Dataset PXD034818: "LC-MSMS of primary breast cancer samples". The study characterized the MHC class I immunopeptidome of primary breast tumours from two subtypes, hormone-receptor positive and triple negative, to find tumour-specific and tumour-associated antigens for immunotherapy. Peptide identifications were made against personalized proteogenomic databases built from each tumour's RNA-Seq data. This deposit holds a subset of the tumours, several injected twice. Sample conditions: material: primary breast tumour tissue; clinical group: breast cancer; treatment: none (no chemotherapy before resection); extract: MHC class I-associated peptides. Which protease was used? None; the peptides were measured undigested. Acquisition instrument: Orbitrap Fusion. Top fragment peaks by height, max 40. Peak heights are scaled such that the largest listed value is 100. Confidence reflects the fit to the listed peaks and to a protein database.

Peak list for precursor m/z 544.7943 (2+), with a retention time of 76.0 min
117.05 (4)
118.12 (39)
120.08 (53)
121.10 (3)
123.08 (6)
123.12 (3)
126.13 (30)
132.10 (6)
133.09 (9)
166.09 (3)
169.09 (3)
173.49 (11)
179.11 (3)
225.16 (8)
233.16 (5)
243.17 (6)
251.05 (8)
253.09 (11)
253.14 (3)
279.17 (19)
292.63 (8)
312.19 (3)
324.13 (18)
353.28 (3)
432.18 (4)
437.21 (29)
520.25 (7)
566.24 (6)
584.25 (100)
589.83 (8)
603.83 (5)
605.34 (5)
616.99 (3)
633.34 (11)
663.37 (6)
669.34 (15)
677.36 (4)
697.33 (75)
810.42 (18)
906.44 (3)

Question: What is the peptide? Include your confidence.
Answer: DHALM(+15.99)IIFL
P(correct): 0.99
Alternatives: none

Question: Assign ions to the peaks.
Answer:
- immonium F, 120.08
- y1, 132.10
- b2, 253.09
- y2, 279.17
- b5^2, 292.63
- b3, 324.13
- b4, 437.21
- b5-64, 520.25
- b5-18, 566.24
- b5, 584.25
- b6-64, 633.34
- a6, 669.34
- b6, 697.33
- b7, 810.42

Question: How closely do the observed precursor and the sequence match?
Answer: The m/z should be 544.7941 in theory, so the error is +0.4 ppm.